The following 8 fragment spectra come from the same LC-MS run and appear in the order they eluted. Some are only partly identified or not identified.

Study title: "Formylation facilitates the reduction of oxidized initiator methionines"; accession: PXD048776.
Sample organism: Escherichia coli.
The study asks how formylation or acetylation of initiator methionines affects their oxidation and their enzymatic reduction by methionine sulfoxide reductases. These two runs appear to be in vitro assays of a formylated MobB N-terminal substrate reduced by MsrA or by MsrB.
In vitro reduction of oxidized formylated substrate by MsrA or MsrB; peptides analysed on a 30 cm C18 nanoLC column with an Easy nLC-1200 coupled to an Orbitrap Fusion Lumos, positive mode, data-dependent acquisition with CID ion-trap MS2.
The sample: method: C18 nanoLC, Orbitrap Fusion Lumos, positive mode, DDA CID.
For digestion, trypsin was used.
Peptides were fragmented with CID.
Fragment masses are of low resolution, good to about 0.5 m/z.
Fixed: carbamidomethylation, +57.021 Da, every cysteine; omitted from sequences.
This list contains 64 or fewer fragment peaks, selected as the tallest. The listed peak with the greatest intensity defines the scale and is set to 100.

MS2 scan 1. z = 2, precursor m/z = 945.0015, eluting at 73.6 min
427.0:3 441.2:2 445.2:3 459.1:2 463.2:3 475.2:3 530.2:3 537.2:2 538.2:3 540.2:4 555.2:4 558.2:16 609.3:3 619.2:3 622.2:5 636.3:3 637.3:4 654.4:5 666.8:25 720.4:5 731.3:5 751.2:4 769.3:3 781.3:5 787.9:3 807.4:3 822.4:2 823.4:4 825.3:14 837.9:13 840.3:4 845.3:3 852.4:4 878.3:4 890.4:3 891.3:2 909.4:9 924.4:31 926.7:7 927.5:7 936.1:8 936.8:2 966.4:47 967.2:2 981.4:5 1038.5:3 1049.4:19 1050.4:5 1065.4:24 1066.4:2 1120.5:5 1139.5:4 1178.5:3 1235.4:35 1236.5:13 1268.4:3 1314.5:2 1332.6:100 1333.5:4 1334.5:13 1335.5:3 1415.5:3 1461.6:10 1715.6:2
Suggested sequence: TILNLVN(deam)AGNSASGLATSGK [fairly high]
Mass error: -0.9 ppm; Neutral mass: 1887.988 Da
Ion assignments:
427.0 3 ?
441.2 2 ?
445.2 3 y5-H2O
459.1 2 ?
463.2 3 y5
475.2 3 ?
530.2 3 ?
537.2 2 b5-H2O
538.2 3 b5-NH3
540.2 4 ?
555.2 4 b5
558.2 16 y6-H2O
609.3 3 ?
619.2 3 ?
622.2 5 ?
636.3 3 b6-H2O
637.3 4 b6-NH3
654.4 5 b6
666.8 25 ?
720.4 5 y8
731.3 5 ?
751.2 4 b7-H2O
769.3 3 b7
781.3 5 y17++
787.9 3 ?
807.4 3 ?
822.4 2 b8-H2O
823.4 4 b8-NH3
825.3 14 ?
837.9 13 y18++
840.3 4 b8
845.3 3 ?
852.4 4 ?
878.3 4 y10
890.4 3 ?
891.3 2 ?
909.4 9 ?
924.4 31 ?
926.7 7 ?
927.5 7 ?
936.1 8 p-H2O++
936.8 2 ?
966.4 47 ?
967.2 2 ?
981.4 5 ?
1038.5 3 ?
1049.4 19 y12
1050.4 5 y12 13C
1065.4 24 ?
1066.4 2 ?
1120.5 5 y13
1139.5 4 ?
1178.5 3 ?
1235.4 35 y14
1236.5 13 y14 13C
1268.4 3 ?
1314.5 2 ?
1332.6 100 ?
1333.5 4 ?
1334.5 13 y15
1335.5 3 y15 13C
1415.5 3 ?
1461.6 10 ?
1715.6 2 ?

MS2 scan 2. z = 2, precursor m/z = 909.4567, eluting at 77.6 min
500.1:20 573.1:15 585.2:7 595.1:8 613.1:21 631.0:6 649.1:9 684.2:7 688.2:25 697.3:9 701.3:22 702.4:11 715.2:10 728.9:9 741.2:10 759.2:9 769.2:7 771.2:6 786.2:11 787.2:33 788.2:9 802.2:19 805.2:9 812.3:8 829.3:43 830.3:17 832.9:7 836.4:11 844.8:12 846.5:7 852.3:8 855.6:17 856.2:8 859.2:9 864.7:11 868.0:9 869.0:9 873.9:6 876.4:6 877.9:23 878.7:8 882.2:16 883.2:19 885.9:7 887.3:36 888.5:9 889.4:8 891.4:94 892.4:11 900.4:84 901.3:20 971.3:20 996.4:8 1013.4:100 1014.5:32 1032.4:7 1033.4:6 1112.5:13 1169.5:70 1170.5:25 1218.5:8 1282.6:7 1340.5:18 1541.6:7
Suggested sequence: EM(ox)N(deam)GSLGVLAQQLQNAK [fairly high]
Mass error: -0.0 ppm; Neutral mass: 1816.899 Da
Ion assignments:
500.1 20 ?
573.1 15 y5
585.2 7 y11++
595.1 8 ?
613.1 21 ?
631.0 6 b6-H2O
649.1 9 b6
684.2 7 y6-NH3
688.2 25 b7-H2O
697.3 9 ?
701.3 22 y6
702.4 11 y6 13C
715.2 10 ?
728.9 9 ?
741.2 10 ?
759.2 9 ?
769.2 7 ?
771.2 6 y15++
786.2 11 ?
787.2 33 b8-H2O
788.2 9 ?
802.2 19 ?
805.2 9 b8
812.3 8 y7-NH3
829.3 43 y7
830.3 17 y7 13C
832.9 7 ?
836.4 11 ?
844.8 12 y16++
846.5 7 ?
852.3 8 ?
855.6 17 ?
856.2 8 ?
859.2 9 ?
864.7 11 ?
868.0 9 ?
869.0 9 ?
873.9 6 ?
876.4 6 ?
877.9 23 ?
878.7 8 ?
882.2 16 ?
883.2 19 ?
885.9 7 ?
887.3 36 ?
888.5 9 ?
889.4 8 ?
891.4 94 ?
892.4 11 ?
900.4 84 ?
901.3 20 ?
971.3 20 b10-H2O
996.4 8 y9-NH3
1013.4 100 y9
1014.5 32 y9 13C
1032.4 7 ?
1033.4 6 ?
1112.5 13 y10
1169.5 70 y11
1170.5 25 y11 13C
1218.5 8 ?
1282.6 7 y12
1340.5 18 b13-H2O
1541.6 7 y15

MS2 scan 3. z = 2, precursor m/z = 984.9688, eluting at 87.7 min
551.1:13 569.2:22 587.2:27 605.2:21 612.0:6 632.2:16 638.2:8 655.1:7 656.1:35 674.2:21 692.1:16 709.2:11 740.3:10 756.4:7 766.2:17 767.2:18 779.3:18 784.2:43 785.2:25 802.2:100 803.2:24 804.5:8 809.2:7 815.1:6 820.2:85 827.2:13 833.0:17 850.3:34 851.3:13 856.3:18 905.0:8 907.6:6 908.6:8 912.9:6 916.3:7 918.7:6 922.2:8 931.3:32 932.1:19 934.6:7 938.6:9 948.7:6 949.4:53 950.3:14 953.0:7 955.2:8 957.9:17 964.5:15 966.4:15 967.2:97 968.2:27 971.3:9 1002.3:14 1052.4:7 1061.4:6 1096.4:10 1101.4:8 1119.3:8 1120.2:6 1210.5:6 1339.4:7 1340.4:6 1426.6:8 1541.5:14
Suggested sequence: EQGLN(deam)SENFVAFNLTER [medium]; EQGLNSEN(deam)FVAFNLTER [very low]; EQ(deam)GLNSENFVAFNLTER [very low]
Neutral mass: 1967.923 Da
Ion assignments under the best match:
551.1 13 ?
569.2 22 ?
587.2 27 ?
605.2 21 ?
612.0 6 b6-H2O
632.2 16 y5
638.2 8 ?
655.1 7 ?
656.1 35 ?
674.2 21 ?
692.1 16 ?
709.2 11 ?
740.3 10 ?
756.4 7 ?
766.2 17 ?
767.2 18 ?
779.3 18 y6
784.2 43 ?
785.2 25 ?
802.2 100 ?
803.2 24 ?
804.5 8 ?
809.2 7 ?
815.1 6 ?
820.2 85 ?
827.2 13 ?
833.0 17 ?
850.3 34 y7
851.3 13 y7 13C
856.3 18 y15++ or b8-NH3
905.0 8 ?
907.6 6 ?
908.6 8 ?
912.9 6 ?
916.3 7 ?
918.7 6 ?
922.2 8 ?
931.3 32 ?
932.1 19 ?
934.6 7 ?
938.6 9 ?
948.7 6 ?
949.4 53 y8
950.3 14 y8 13C
953.0 7 ?
955.2 8 ?
957.9 17 ?
964.5 15 ?
966.4 15 ?
967.2 97 ?
968.2 27 ?
971.3 9 ?
1002.3 14 b9-H2O
1052.4 7 ?
1061.4 6 ?
1096.4 10 y9
1101.4 8 b10-H2O
1119.3 8 b10
1120.2 6 b10 13C
1210.5 6 y10
1339.4 7 y11
1340.4 6 y11 13C
1426.6 8 y12
1541.5 14 y13

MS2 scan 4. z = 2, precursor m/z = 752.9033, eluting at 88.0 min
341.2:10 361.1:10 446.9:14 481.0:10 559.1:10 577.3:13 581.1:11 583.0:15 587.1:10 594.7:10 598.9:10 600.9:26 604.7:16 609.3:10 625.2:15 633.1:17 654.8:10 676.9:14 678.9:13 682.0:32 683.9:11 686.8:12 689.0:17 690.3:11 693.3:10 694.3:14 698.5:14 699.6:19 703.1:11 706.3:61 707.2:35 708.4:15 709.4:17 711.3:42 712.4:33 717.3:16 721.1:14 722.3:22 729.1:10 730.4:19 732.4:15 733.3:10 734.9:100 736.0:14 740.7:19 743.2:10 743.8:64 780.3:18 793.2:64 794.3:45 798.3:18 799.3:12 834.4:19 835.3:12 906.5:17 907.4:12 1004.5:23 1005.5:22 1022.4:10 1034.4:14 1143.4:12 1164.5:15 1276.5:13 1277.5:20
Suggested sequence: VQIEQLSPTFWR at M+1 [high]
Neutral mass: 1503.792 Da (M+1 peak)
Ion assignments:
341.2 10 b3
361.1 10 y2
446.9 14 ?
481.0 10 ?
559.1 10 ?
577.3 13 ?
581.1 11 b5-NH3
583.0 15 ?
587.1 10 ?
594.7 10 ?
598.9 10 ?
600.9 26 ?
604.7 16 ?
609.3 10 y4
625.2 15 ?
633.1 17 ?
654.8 10 ?
676.9 14 ?
678.9 13 ?
682.0 32 ?
683.9 11 ?
686.8 12 ?
689.0 17 ?
690.3 11 ?
693.3 10 b6-H2O
694.3 14 b6-NH3
698.5 14 ?
699.6 19 ?
703.1 11 y11++
706.3 61 y5
707.2 35 y5 13C
708.4 15 ?
709.4 17 ?
711.3 42 b6
712.4 33 ?
717.3 16 ?
721.1 14 ?
722.3 22 ?
729.1 10 ?
730.4 19 ?
732.4 15 ?
733.3 10 ?
734.9 100 ?
736.0 14 ?
740.7 19 ?
743.2 10 ?
743.8 64 ?
780.3 18 b7-H2O
793.2 64 y6
794.3 45 ?
798.3 18 b7
799.3 12 ?
834.4 19 ?
835.3 12 ?
906.5 17 y7
907.4 12 y7 13C
1004.5 23 ?
1005.5 22 ?
1022.4 10 ?
1034.4 14 y8
1143.4 12 b10
1164.5 15 ?
1276.5 13 y10
1277.5 20 ?

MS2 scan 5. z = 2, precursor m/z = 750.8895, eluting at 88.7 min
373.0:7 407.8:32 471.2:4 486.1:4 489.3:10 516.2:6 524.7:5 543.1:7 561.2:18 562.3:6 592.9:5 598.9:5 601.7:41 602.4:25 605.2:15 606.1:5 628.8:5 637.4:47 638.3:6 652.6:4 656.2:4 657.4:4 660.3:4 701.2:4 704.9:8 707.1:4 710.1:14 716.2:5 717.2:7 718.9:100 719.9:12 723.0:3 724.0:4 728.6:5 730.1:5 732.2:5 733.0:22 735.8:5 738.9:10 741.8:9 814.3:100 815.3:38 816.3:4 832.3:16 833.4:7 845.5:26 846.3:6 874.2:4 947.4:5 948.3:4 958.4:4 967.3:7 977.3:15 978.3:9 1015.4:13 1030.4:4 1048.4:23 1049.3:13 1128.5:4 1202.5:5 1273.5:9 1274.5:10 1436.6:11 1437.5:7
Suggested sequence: (+26)-CADLGLETVIVER [very low]
Neutral mass: 1499.764 Da
Ion assignments:
373.0 7 b3
407.8 32 ?
471.2 4 ?
486.1 4 b4
489.3 10 ?
516.2 6 y4
524.7 5 ?
543.1 7 b5
561.2 18 ?
562.3 6 ?
592.9 5 ?
598.9 5 ?
601.7 41 ?
602.4 25 ?
605.2 15 ?
606.1 5 ?
628.8 5 ?
637.4 47 ?
638.3 6 ?
652.6 4 ?
656.2 4 b6
657.4 4 ?
660.3 4 ?
701.2 4 ?
704.9 8 ?
707.1 4 ?
710.1 14 ?
716.2 5 ?
717.2 7 ?
718.9 100 ?
719.9 12 ?
723.0 3 ?
724.0 4 ?
728.6 5 ?
730.1 5 ?
732.2 5 ?
733.0 22 ?
735.8 5 ?
738.9 10 ?
741.8 9 p-H2O++
814.3 100 ?
815.3 38 ?
816.3 4 ?
832.3 16 ?
833.4 7 ?
845.5 26 y7
846.3 6 y7 13C
874.2 4 ?
947.4 5 ?
948.3 4 ?
958.4 4 y8
967.3 7 b9-H2O
977.3 15 ?
978.3 9 ?
1015.4 13 y9
1030.4 4 ?
1048.4 23 ?
1049.3 13 ?
1128.5 4 ?
1202.5 5 ?
1273.5 9 ?
1274.5 10 ?
1436.6 11 ?
1437.5 7 ?

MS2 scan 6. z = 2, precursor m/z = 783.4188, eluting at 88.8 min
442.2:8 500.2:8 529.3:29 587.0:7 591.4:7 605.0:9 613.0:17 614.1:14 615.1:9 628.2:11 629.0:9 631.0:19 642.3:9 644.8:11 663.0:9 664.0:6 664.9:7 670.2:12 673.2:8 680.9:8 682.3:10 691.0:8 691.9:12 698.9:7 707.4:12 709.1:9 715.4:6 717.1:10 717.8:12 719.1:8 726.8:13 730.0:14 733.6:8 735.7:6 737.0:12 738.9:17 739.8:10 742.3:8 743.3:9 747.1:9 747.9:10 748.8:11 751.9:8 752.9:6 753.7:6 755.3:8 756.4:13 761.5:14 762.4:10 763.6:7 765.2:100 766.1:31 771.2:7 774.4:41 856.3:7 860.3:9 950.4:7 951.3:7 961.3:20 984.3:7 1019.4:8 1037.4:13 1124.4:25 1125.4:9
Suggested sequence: LASGLYTW(diox)LPTGVR [fairly high]
Mass error: -1.2 ppm; Neutral mass: 1564.823 Da
Ion assignments:
442.2 8 b5
500.2 8 ?
529.3 29 y5
587.0 7 ?
591.4 7 ?
605.0 9 ?
613.0 17 ?
614.1 14 ?
615.1 9 ?
628.2 11 ?
629.0 9 ?
631.0 19 ?
642.3 9 y6
644.8 11 ?
663.0 9 ?
664.0 6 ?
664.9 7 ?
670.2 12 ?
673.2 8 ?
680.9 8 ?
682.3 10 ?
691.0 8 ?
691.9 12 ?
698.9 7 ?
707.4 12 ?
709.1 9 ?
715.4 6 ?
717.1 10 ?
717.8 12 ?
719.1 8 ?
726.8 13 y13++
730.0 14 ?
733.6 8 ?
735.7 6 ?
737.0 12 ?
738.9 17 ?
739.8 10 ?
742.3 8 ?
743.3 9 ?
747.1 9 ?
747.9 10 ?
748.8 11 ?
751.9 8 ?
752.9 6 ?
753.7 6 ?
755.3 8 ?
756.4 13 ?
761.5 14 ?
762.4 10 ?
763.6 7 ?
765.2 100 ?
766.1 31 ?
771.2 7 ?
774.4 41 p-H2O++
856.3 7 ?
860.3 9 y7
950.4 7 ?
951.3 7 ?
961.3 20 y8
984.3 7 ?
1019.4 8 b9-H2O
1037.4 13 b9
1124.4 25 y9
1125.4 9 y9 13C

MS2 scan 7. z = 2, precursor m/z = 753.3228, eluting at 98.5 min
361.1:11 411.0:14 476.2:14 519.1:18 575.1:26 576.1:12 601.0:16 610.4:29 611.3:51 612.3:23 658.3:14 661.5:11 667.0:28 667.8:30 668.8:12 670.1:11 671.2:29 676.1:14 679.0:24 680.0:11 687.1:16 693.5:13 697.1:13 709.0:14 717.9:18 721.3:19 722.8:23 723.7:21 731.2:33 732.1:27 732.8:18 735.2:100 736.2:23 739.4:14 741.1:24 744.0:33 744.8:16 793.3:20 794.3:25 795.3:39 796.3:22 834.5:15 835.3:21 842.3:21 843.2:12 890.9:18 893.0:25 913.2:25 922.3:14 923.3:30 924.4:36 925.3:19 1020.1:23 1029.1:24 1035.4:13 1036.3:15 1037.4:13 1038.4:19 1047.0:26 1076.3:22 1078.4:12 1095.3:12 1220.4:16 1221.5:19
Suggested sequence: NDLSYAGNFLNM(ox)M [low]
Neutral mass: 1504.631 Da
Ion assignments:
361.1 11 ?
411.0 14 y3
476.2 14 ?
519.1 18 ?
575.1 26 b5-H2O
576.1 12 ?
601.0 16 ?
610.4 29 ?
611.3 51 ?
612.3 23 ?
658.3 14 ?
661.5 11 ?
667.0 28 ?
667.8 30 ?
668.8 12 ?
670.1 11 ?
671.2 29 y5
676.1 14 ?
679.0 24 ?
680.0 11 ?
687.1 16 ?
693.5 13 ?
697.1 13 ?
709.0 14 ?
717.9 18 ?
721.3 19 b7
722.8 23 ?
723.7 21 ?
731.2 33 ?
732.1 27 ?
732.8 18 ?
735.2 100 ?
736.2 23 ?
739.4 14 ?
741.1 24 ?
744.0 33 p-H2O++
744.8 16 ?
793.3 20 ?
794.3 25 ?
795.3 39 ?
796.3 22 ?
834.5 15 ?
835.3 21 b8
842.3 21 y7
843.2 12 y7 13C
890.9 18 ?
893.0 25 ?
913.2 25 ?
922.3 14 ?
923.3 30 ?
924.4 36 ?
925.3 19 ?
1020.1 23 ?
1029.1 24 ?
1035.4 13 ?
1036.3 15 ?
1037.4 13 ?
1038.4 19 ?
1047.0 26 ?
1076.3 22 y9
1078.4 12 ?
1095.3 12 b10
1220.4 16 ?
1221.5 19 ?

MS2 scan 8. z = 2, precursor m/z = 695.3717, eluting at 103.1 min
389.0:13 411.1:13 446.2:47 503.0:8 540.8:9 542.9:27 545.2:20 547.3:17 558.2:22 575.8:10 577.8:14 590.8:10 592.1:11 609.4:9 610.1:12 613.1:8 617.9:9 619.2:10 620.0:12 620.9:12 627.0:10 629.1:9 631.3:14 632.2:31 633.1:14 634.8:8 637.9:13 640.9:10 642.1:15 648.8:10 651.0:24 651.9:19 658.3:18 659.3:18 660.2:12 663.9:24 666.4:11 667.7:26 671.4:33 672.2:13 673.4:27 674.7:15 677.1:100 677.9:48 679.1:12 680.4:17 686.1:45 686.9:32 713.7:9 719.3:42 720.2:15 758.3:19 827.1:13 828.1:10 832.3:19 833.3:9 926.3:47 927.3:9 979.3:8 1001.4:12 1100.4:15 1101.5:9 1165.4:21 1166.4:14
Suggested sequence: (+26)-VVADFLSSVGVDR [fairly high]
Mass error: -0.8 ppm; Neutral mass: 1388.729 Da
Ion assignments:
389.0 13 y3
411.1 13 b4
446.2 47 y4
503.0 8 ?
540.8 9 ?
542.9 27 ?
545.2 20 y5
547.3 17 ?
558.2 22 b5
575.8 10 ?
577.8 14 ?
590.8 10 ?
592.1 11 ?
609.4 9 ?
610.1 12 ?
613.1 8 ?
617.9 9 ?
619.2 10 ?
620.0 12 ?
620.9 12 ?
627.0 10 ?
629.1 9 ?
631.3 14 ?
632.2 31 y6
633.1 14 y6 13C
634.8 8 ?
637.9 13 ?
640.9 10 ?
642.1 15 ?
648.8 10 ?
651.0 24 ?
651.9 19 ?
658.3 18 ?
659.3 18 ?
660.2 12 ?
663.9 24 ?
666.4 11 ?
667.7 26 ?
671.4 33 b6
672.2 13 b6 13C
673.4 27 ?
674.7 15 ?
677.1 100 ?
677.9 48 ?
679.1 12 ?
680.4 17 ?
686.1 45 p-H2O++
686.9 32 ?
713.7 9 ?
719.3 42 y7
720.2 15 y7 13C
758.3 19 b7
827.1 13 ?
828.1 10 ?
832.3 19 y8
833.3 9 y8 13C
926.3 47 b9-H2O
927.3 9 b9-H2O 13C
979.3 8 y9
1001.4 12 b10
1100.4 15 ?
1101.5 9 ?
1165.4 21 y11
1166.4 14 y11 13C